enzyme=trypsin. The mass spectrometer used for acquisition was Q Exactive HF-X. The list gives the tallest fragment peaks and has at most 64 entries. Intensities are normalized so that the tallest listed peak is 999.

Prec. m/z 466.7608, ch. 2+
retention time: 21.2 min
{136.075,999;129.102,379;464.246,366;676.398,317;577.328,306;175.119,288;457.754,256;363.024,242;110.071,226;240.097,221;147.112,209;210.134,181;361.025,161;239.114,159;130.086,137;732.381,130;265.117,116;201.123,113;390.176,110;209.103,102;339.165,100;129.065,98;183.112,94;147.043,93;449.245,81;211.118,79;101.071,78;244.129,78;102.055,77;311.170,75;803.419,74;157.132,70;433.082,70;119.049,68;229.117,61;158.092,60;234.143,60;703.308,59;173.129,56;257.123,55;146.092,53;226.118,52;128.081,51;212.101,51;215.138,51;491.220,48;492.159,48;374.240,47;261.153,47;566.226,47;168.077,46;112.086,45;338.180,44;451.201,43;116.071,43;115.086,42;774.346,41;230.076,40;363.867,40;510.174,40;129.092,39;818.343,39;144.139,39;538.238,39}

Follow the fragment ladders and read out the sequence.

The precursor ion at m/z 466.7608 carries charge 2+, so its neutral mass is 931.507 Da.

y series, read from the C-terminus, beginning at water plus a proton (19.018):
y1 175.119: +156.101 = R
y? 464.246: +289.127 = an open gap
y? 577.328: +113.082 = L/I
y? 676.398: +99.070 = V
From the final y ion to the whole peptide (MH+): 256.12 = a gap consistent with Q + Q

What the steps support is <256.12>VL<289.127>R; they leave the rest open. Read L as L or I.

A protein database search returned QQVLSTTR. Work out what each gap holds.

QQ accounts for the 256.12 gap (calc. 256.117).
STT accounts for the 289.127 gap (calc. 289.127).
Peptide mass: 931.509 Da (calculated).

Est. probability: 98%
Explained peaks: 101.071 a1+, 112.086 immonium R-NH3, 158.092 y1-NH3+, 175.119 y1+, 239.114 b2-H2O+, 240.097 b2-NH3+, 257.123 b2+, 338.180 b3-H2O+, 339.165 b3-NH3+, 457.754 prec-H2O++, 464.246 y4+, 577.328 y5+, 676.398 y6+